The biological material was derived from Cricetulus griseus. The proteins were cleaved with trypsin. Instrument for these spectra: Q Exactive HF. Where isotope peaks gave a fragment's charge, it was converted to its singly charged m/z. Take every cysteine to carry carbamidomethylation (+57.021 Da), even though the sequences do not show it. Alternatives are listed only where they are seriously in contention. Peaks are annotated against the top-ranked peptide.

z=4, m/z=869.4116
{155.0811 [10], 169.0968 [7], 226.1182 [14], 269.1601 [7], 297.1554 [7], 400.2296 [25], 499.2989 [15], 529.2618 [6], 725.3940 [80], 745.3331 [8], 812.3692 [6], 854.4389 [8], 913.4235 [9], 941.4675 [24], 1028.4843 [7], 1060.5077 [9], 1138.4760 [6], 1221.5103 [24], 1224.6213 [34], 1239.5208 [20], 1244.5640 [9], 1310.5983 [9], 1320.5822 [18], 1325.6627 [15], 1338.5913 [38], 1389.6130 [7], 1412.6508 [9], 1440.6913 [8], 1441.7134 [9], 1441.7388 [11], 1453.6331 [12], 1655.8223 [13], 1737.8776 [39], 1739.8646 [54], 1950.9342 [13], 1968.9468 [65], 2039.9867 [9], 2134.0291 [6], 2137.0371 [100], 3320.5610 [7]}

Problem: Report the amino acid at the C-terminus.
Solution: R (arginine).

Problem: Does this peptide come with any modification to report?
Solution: None to report.

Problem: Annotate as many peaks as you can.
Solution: 400.2296: y_3, 499.2989: y_4, 725.3940: y_6, 854.4389: y_7, 941.4675: y_8, 1224.6213: y_11, 1325.6627: y_12, 1440.6913: y_13, 1655.8223: y_15, 1968.9468: y_18, 2039.9867: y_19, 2137.0371: y_20, 3320.5610: y_32, 155.0811: b_2, 226.1182: b_3, 297.1554: b_4, 1138.4760: b_12, 1239.5208: b_13, 1338.5913: b_14, 812.3692: b_25+++, 1950.9342: y_18-H2O, 1060.5077: y_20-NH3++, 1221.5103: b_13-H2O, 1320.5822: b_14-H2O, 745.3331: b_16-NH3++, 269.1601: a_4, 1310.5983: a_14, 169.0968: internal PA, 529.2618: internal PTDSK

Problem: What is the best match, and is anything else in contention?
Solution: {"GPAASTQESHGDTVPAPTDSKDTPSVSEPEVPQR": "99%"}

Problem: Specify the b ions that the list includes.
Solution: b2, b3, b4, b12, b13, b14 and b25.

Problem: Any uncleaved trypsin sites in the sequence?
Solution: Missed cleavages: 1; C-terminal to K21.